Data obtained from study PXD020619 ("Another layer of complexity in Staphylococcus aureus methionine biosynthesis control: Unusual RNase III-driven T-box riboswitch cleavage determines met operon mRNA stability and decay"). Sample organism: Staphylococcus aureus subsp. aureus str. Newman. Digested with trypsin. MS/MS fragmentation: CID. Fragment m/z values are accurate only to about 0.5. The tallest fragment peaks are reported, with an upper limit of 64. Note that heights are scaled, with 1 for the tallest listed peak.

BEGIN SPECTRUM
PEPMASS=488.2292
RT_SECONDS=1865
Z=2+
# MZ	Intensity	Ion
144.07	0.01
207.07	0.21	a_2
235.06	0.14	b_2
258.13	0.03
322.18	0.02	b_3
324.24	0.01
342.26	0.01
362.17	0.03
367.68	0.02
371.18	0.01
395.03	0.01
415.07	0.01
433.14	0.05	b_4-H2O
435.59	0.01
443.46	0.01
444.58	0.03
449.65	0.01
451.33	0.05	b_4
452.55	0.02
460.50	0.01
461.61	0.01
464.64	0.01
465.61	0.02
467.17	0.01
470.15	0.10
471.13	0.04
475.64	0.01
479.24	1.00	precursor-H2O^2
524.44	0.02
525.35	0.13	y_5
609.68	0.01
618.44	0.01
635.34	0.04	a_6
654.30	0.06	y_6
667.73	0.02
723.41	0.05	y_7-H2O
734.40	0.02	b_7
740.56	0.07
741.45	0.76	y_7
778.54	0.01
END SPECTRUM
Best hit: SFSEPDASK[+8.0142]
Estimated confidence: very high
Modified residues: a heavy SILAC label on K9; Elemental formula: C35[13C]6H62N8[15N]2O17; Calculated monoisotopic mass: 974.4436 Da; Precursor error: +0.2 ppm; Share of listed intensity explained: 81%; Bonds covered: 4 of 8; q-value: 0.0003; Observed mass: 974.444 Da; Order not shown by the fragments: S1-F2, P5-A7, S8-K9